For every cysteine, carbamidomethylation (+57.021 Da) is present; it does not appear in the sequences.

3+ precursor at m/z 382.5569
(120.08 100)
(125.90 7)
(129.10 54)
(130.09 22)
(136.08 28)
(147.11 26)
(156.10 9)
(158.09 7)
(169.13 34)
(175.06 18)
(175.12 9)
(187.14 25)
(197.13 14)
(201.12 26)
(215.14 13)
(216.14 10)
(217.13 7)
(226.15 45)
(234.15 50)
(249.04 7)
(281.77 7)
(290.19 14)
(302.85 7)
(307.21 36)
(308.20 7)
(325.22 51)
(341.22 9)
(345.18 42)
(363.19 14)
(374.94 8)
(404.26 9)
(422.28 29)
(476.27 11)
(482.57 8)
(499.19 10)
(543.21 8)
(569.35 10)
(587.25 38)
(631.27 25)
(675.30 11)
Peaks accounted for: 120.08 (imm(F)) | 129.10 (y1-H2O) | 130.09 (y1-NH3) | 147.11 (y1) | 169.13 (int(PV-CO)) | 187.14 (int(TI-CO)) | 197.13 (int(PV)) | 215.14 (int(TI)) | 216.14 (y2-H2O) | 226.15 (b2) | 234.15 (y2) | 307.21 (b3-H2O) | 308.20 (b3-NH3) | 325.22 (b3) | 345.18 (y3-H2O) | 363.19 (y3) | 404.26 (b4-H2O) | 422.28 (b4) | 476.27 (y4) | 569.35 (b5)
Proposed peptide: KPVPFTIESK (99%)
PTMs: none
Explained intensity: 70%
Bonds covered: 8 of 9
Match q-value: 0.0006
Organism: Planoprotostelium fungivorum
Residues the ladder does not order: K1-P2

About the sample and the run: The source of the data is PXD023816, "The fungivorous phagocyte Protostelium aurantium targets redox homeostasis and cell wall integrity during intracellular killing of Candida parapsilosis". Species in the dataset: Lodderomyces parapsilosis and Planoprotostelium fungivorum. Sample details: material: amoeba trophozoite cytoplasmic granules; medium: 2 mM phosphate buffer with Candida parapsilosis as food; extract: 2% acetic acid extract of membrane pellet, 10 kDa concentrated. The peptides come from proteins digested with trypsin. The spectra were recorded on Q Exactive HF.